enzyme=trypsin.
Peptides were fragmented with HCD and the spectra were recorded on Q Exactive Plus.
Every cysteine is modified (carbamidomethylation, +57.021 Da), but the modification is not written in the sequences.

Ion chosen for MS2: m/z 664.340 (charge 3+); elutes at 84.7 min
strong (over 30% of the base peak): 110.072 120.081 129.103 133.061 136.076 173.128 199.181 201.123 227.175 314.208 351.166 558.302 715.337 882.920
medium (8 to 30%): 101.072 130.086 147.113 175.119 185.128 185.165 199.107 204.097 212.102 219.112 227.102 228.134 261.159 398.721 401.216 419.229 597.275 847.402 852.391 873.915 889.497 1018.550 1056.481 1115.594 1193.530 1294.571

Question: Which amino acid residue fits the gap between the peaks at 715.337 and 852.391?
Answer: Observed 137.054, residue mass 137.059, matched to histidine (H).

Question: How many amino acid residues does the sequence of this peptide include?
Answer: It contains 17 residues.

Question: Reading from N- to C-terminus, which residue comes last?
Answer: Arginine, written R.

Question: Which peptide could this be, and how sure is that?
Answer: LLASALQTHGFHPCWPR [99%]

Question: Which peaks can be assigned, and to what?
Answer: a2 (199.181), imm(F) (120.081), y15^2 (882.920), b2 (227.175), y5 (715.337), imm(H) (110.072), y1 (175.119), y8 (1056.481), y14^2 (847.402), y6 (852.391), y9 (1193.530), y9^2 (597.275), imm(Q) (101.072), y15-18^2 (873.915), internal-LA (185.128)